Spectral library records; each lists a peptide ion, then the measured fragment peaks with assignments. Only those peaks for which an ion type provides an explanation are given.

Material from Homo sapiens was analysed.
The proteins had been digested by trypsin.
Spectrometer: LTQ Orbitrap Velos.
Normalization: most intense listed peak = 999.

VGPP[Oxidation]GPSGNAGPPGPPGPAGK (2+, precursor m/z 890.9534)
127.087 <188> [internal GP-CO]
129.102 <75> [a2+]
130.086 <28> [y1-NH3+]
143.081 <26> [internal P[Oxidation]G-CO]
147.112 <27> [y1+]
155.081 <174> [internal GP]
171.075 <95> [internal P[Oxidation]G]
185.091 <29> [internal PS]
204.134 <151> [y2+]
211.107 <45> [internal PP[Oxidation]]
226.117 <45> [internal AGP]
252.133 <147> [internal GPP]
268.129 <147> [internal GPP[Oxidation]]
309.153 <33> [internal GPPG]
323.171 <94> [internal AGPP]
325.149 <43> [internal GPP[Oxidation]G]
372.224 <366> [y4+]
380.191 <33> [internal PGPAG]
406.209 <36> [b5-H2O+]
420.224 <42> [internal PPGPA]
429.245 <144> [y5+]
484.214 <40> [internal PSGNAG]
526.299 <356> [y6+]
623.352 <798> [y7+]
680.381 <201> [y8+]
764.375 <245> [y18++]
777.422 <222> [y9+]
803.909 <49> [y19-H2O++]
804.394 <80> [y19-NH3++]
812.906 <999> [y19++]
874.478 <478> [y10+]
931.500 <332> [y11+]
1116.583 <33> [y13+]
1357.688 <94> [y16+]
1414.700 <81> [y17+]
1527.751 <283> [y18+]
Assignment confidence: fairly high, 90%

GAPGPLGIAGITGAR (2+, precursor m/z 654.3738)
101.071 <35> [a2+]
127.087 <209> [internal PG-CO]
129.066 <42> [b2+]
155.081 <772> [internal PG]
158.092 <38> [y1-NH3+]
175.119 <252> [y1+]
183.149 <380> [internal PL-CO]
211.144 <137> [internal PL]
226.120 <107> [b3+]
252.134 <194> [internal PGP]
255.147 <36> [a4+]
268.165 <241> [internal GPL]
283.141 <46> [b4+]
303.177 <41> [y3+]
365.218 <114> [internal PGPL]
381.249 <40> [internal PLGI]
404.226 <114> [y4+]
422.239 <209> [internal PGPLG]
513.300 <166> [y11++]
517.305 <42> [y5+]
574.330 <462> [y6+]
590.347 <61> [y13++]
645.367 <693> [y7+]
758.446 <232> [y8+]
815.471 <999> [y9+]
928.552 <248> [y10+]
1025.604 <124> [y11+]
1082.628 <237> [y12+]
1179.670 <48> [y13+]
Assignment confidence: high, 99%